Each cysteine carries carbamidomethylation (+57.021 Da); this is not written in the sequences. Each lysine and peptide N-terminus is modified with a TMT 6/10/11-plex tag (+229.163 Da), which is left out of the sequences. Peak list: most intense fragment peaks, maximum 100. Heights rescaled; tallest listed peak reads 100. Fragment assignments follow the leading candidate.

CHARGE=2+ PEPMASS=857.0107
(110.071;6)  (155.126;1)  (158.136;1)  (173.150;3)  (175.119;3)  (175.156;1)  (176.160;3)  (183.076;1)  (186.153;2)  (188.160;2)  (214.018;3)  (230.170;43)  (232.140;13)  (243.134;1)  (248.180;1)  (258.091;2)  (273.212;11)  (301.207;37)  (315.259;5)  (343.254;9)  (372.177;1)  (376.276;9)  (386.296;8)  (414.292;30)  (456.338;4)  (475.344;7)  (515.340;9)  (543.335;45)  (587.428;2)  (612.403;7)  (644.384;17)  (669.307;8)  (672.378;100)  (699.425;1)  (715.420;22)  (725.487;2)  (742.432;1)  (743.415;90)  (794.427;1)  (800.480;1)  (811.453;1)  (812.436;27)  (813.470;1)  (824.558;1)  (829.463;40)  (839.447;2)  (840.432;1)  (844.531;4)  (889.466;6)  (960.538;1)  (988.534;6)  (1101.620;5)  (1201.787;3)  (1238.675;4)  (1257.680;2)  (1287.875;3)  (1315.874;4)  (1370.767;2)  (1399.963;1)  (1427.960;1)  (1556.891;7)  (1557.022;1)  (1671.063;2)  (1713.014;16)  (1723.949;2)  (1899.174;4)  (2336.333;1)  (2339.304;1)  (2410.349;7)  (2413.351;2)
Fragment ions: intact tag 230.170, parent 1713.014, y1 376.276, b1 343.254, y3 612.403, y2 475.344, imm H 110.071, b6 889.466, b7 988.534, b8 1101.620, a1 315.259, b9 1238.675, b2 456.338, y4 725.487, y10 1370.767, y9 1257.680, y5 824.558, a7 960.538
Proposed peptide: ILSCGEVIHVK
Confidence in the match: 90%
Formula: C71[13C]8H135N17[15N]2O20S; Calculated mass: 1712.0061 Da; Matched intensity: 20%; Bond coverage: 7 of 10; From protein: Inorganic pyrophosphatase 2, mitochondrial (PPA2, Q9H2U2); Residues: 177-187; Taxon: Homo sapiens; Neutral mass: 1712.007 Da; Residues whose order the peaks leave open: S3-E6

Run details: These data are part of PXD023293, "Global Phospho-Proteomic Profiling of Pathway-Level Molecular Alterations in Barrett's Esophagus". Source species: Homo sapiens. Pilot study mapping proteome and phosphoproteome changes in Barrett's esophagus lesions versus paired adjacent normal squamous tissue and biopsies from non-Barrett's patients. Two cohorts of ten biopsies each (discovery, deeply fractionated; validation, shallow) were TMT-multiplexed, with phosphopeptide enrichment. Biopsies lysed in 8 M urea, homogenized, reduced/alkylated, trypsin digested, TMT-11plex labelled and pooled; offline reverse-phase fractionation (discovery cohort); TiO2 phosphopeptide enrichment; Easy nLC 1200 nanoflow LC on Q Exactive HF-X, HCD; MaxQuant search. Recorded for this sample: material: esophageal biopsy; multiplexed: Barrett's esophagus, paired adjacent normal and non-Barrett's control biopsies. Digestion enzyme: trypsin. Acquired on Q Exactive HF-X. The peak lists were processed by MaxQuant, which moves fragments of known charge to their 1+ m/z.